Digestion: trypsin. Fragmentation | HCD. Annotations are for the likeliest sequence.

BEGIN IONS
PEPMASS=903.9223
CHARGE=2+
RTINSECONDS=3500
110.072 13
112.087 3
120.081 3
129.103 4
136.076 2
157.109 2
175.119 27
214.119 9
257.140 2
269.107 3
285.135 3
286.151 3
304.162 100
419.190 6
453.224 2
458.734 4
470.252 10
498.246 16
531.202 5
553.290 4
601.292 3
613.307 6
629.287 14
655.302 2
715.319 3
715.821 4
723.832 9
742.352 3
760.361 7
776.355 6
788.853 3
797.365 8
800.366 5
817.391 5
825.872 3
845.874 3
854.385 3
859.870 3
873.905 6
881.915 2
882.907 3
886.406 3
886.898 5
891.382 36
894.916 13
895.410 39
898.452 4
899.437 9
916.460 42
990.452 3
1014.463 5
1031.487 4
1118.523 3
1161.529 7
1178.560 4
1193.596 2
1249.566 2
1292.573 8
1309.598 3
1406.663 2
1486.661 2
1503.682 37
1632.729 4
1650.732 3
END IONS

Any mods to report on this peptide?
No.

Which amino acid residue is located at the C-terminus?
It is arginine (R).

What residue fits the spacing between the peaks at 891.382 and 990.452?
A residue mass of 99.068, that of valine (V), matches the observed gap of 99.070.

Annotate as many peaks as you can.
y_1 (175.12) | y_2 (304.16) | y_3 (419.19) | y_7 (817.39) | y_8 (916.46) | y_8++ (458.73) | y_9 (1031.49) | y_10 (1178.56) | y_11 (1309.60) | y_11++ (655.30) | y_12++ (723.83) | y_13++ (797.37) | y_14++ (854.39) | b_2 (214.12) | b_4 (498.25) | b_5 (629.29) | b_6 (776.36) | b_7 (891.38) | b_8 (990.45) | b_13 (1503.68) | b_14 (1632.73) | y_1-H2O (157.11) | y_2-H2O (286.15) | y_7-NH3 (800.37) | y_8-H2O (898.45) | y_8-NH3 (899.44) | y_9-NH3 (1014.46) | y_10-NH3 (1161.53) | y_11-NH3 (1292.57) | y_12-NH3++ (715.32) | y_13-NH3++ (788.85) | y_14-NH3++ (845.87) | b_13-NH3 (1486.66) | a_4 (470.25) | a_5 (601.29) | prec-H2O++ (894.92) | prec-NH3++ (895.41) | int. FH-CO (257.14) | int. HM (269.11) | int. FH (285.14) | int. HMFD (531.20) | imm H (110.07) | imm R-NH3 (112.09) | imm F (120.08) | y_12-NH3++ 13C (715.82)

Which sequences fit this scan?
VNFHMFDVGGQRDER, probability 0.99

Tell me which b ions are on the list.
b2, b4, b5, b6, b7, b8, b13 and b14.